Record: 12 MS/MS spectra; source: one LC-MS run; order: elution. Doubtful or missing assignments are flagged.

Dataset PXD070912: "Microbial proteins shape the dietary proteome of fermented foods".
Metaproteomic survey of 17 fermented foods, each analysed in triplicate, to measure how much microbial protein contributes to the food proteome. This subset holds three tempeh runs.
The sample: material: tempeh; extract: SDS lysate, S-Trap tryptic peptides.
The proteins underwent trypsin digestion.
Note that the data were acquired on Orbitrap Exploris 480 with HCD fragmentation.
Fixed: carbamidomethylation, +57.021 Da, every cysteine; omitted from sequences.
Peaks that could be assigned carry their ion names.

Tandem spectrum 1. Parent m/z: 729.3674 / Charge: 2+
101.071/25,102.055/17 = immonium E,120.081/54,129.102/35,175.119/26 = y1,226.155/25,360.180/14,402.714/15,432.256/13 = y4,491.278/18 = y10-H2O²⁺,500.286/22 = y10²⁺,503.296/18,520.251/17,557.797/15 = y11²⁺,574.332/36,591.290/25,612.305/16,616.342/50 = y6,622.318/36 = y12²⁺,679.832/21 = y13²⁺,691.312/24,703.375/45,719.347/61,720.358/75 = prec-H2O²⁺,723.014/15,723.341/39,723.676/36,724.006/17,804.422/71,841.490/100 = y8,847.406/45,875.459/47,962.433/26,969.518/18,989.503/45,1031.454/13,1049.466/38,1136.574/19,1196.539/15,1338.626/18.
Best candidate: VDEN(+0.98)GTPKPSSLGR
Chance of being right: 95%

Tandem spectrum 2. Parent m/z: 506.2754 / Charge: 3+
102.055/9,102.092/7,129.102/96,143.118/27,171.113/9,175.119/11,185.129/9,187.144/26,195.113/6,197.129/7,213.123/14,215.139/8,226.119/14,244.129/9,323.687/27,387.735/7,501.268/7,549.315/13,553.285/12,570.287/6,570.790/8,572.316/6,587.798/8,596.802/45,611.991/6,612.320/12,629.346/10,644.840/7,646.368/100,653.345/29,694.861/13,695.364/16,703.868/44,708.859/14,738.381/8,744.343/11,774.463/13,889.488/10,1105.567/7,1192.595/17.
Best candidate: no reliable match

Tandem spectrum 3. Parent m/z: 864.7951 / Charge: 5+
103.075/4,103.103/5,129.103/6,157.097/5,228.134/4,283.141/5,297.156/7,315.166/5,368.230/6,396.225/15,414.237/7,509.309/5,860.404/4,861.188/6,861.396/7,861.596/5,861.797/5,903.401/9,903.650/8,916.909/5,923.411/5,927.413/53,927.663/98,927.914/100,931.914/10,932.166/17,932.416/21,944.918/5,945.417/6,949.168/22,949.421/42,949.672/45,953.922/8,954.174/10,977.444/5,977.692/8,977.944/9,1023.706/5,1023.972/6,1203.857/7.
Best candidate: unidentified

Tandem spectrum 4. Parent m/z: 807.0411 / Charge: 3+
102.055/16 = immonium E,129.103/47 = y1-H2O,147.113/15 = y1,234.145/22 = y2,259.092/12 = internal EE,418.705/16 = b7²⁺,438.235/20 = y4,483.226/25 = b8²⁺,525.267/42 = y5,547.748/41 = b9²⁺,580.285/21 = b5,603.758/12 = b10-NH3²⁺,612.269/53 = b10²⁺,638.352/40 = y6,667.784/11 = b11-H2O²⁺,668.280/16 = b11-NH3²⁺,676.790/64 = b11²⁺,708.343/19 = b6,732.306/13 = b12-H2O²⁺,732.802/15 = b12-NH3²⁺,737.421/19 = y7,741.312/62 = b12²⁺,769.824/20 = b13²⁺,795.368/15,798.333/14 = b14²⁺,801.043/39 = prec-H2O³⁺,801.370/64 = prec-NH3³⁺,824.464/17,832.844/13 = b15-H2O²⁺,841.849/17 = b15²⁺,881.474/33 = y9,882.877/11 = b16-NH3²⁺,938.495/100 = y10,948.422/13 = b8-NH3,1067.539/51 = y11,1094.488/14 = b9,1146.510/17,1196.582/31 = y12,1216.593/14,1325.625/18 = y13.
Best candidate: KQ(+0.98)GQHQQEEEEEGGSVLSGFSK
Chance of being right: 60%
Lower-ranked matches: KQGQ(+0.98)HQQEEEEEGGSVLSGFSK (confidence 35%)

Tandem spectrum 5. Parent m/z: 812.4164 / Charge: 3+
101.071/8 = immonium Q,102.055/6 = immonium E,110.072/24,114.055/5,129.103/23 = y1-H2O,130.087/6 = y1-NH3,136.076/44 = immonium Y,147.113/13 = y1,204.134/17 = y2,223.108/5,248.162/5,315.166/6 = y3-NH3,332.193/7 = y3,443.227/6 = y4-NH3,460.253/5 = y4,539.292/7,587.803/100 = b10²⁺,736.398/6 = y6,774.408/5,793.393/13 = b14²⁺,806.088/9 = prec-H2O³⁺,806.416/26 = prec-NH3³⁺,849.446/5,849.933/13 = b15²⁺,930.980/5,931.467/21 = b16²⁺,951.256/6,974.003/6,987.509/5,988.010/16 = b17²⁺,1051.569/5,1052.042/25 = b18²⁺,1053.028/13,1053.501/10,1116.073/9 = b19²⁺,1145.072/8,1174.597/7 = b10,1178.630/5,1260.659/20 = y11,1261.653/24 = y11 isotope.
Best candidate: N(+0.98)ALRRPSYTNGPQEIYIQQGK selected as M+1
Chance of being right: 85%
Lower-ranked matches: another sequence or form (confidence 15%)

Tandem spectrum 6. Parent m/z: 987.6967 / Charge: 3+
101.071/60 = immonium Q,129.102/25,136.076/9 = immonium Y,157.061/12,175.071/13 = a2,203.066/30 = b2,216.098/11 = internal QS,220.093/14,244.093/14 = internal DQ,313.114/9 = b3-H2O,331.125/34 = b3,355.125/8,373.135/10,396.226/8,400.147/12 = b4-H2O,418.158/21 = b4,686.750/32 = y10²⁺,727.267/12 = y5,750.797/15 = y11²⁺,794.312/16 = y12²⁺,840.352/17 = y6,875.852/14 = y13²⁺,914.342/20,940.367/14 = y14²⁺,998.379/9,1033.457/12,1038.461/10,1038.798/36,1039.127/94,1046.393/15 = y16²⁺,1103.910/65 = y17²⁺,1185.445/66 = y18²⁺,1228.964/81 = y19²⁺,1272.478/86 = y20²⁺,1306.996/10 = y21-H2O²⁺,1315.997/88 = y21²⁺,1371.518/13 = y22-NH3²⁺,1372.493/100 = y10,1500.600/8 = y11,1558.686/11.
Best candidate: SDQSSSYDD(-18.01)DEYSKPCCDLCMCTR
Chance of being right: 40%
Lower-ranked matches: SDQSSSYDDD(-18.01)EYSKPCCDLCMCTR (confidence 40%); another sequence or form (confidence 20%)

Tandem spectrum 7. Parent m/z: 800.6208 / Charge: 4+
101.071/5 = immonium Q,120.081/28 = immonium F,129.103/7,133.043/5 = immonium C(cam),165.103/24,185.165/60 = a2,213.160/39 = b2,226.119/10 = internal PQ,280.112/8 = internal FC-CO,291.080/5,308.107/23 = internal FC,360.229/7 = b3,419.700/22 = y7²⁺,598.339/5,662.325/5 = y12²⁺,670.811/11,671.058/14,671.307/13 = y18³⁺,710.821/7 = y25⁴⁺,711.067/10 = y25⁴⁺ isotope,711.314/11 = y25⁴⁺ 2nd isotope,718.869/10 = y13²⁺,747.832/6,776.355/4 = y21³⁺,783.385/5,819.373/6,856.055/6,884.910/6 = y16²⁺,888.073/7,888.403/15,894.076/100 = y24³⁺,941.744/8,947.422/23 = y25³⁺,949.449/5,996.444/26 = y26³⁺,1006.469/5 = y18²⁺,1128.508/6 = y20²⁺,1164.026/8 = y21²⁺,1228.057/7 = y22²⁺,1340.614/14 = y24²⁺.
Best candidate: LVFCPQQAEDDKCGDIGISIDHDDGT(-18.01)RR
Chance of being right: 20%
Lower-ranked matches: LVFCPQQAEDDKCGDIGISIDHD(-18.01)DGTRR (confidence 10%); LVFCPQQAEDDKCGDIGISIDHDD(-18.01)GTRR (confidence 10%); another sequence or form (confidence 60%)

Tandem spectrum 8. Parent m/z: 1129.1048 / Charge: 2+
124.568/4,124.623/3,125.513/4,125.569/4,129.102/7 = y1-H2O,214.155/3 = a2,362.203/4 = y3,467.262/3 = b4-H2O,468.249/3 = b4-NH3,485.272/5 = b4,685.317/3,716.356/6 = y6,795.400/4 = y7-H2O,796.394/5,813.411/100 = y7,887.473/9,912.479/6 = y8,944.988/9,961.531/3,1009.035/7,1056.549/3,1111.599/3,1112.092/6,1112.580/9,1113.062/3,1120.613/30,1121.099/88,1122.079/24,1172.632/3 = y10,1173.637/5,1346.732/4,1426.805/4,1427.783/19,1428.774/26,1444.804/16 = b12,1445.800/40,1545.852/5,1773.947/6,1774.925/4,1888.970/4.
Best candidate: QIKN(+0.98)NNPFKFLVPPQESQK
Chance of being right: 85%
Lower-ranked matches: another sequence or form (confidence 15%)

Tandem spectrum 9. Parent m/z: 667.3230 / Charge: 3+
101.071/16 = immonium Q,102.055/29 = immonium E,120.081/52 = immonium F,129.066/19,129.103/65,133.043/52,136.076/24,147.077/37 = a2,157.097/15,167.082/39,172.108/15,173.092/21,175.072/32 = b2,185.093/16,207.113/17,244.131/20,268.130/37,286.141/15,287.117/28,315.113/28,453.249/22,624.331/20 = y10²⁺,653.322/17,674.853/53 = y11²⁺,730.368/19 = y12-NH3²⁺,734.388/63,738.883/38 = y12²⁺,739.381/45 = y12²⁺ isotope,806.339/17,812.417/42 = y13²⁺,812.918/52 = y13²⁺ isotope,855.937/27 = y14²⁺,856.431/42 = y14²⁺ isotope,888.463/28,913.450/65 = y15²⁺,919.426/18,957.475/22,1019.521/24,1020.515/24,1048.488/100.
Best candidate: SSN(+0.98)SFQTLFENQN(+0.98)GRIR
Chance of being right: 45%
Lower-ranked matches: SSNSFQ(+0.98)TLFENQN(+0.98)GRIR (confidence 20%); SSN(+0.98)SFQTLFEN(+0.98)QNGRIR (confidence 10%); SSNSFQ(+0.98)TLFEN(+0.98)QNGRIR (confidence 5%); another sequence or form (confidence 20%)

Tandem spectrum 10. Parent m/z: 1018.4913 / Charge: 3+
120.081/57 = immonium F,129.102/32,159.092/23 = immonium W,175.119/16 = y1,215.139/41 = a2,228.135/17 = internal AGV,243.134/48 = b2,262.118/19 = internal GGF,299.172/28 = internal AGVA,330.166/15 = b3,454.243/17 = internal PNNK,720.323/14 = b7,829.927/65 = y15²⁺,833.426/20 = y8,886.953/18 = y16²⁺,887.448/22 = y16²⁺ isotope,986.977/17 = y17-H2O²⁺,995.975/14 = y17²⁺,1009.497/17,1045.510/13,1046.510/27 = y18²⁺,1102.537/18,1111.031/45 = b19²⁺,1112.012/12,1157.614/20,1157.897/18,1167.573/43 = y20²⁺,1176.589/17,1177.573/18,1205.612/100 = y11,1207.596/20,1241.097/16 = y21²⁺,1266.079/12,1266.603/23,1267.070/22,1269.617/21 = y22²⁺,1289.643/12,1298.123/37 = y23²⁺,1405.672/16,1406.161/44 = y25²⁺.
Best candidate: IESEGGFIETW(+31.99)NPNNKPFQCAGVALSR
Chance of being right: 90%

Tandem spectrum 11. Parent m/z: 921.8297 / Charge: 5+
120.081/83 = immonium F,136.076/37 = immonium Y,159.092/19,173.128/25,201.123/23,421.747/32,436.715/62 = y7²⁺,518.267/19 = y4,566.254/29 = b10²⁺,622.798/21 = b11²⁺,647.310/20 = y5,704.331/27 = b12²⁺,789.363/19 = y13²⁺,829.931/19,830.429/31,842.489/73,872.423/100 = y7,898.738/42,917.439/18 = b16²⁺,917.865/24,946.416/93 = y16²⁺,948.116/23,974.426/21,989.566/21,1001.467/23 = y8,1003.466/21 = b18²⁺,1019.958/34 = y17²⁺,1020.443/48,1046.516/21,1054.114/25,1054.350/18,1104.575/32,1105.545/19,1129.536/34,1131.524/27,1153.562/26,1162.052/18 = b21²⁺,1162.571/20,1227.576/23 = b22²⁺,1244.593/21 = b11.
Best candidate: RPSYTN(+0.98)GPQEIYIQQGN(+0.98)GIFGMIFPGCPSTYQEPQESQQR
Chance of being right: 75%
Lower-ranked matches: RPSYTNGPQ(+0.98)EIYIQQGN(+0.98)GIFGMIFPGCPSTYQEPQESQQR (confidence 5%); another sequence or form (confidence 20%)

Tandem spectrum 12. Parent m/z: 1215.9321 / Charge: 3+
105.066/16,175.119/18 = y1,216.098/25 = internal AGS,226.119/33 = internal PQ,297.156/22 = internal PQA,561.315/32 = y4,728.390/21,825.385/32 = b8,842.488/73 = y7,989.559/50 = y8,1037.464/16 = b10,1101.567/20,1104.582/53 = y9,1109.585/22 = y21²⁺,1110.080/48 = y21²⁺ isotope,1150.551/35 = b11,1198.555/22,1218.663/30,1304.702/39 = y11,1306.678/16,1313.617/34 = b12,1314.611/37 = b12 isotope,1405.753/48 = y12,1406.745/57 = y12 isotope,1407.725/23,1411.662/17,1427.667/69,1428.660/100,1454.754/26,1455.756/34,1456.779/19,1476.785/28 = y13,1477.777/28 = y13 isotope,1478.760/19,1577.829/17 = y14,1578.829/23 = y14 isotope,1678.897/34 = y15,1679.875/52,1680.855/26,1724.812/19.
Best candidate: HNIGQTSSPDIYN(+0.98)PQAGSVTTATSLDFPALSWLR
Chance of being right: 40%
Lower-ranked matches: HNIGQTSSPDIYNPQ(+0.98)AGSVTTATSLDFPALSWLR (confidence 25%); HNIGQTSSPDIYNPQAGSVTTATSLDFPALSWLR selected as M+1 (confidence 5%); another sequence or form (confidence 30%)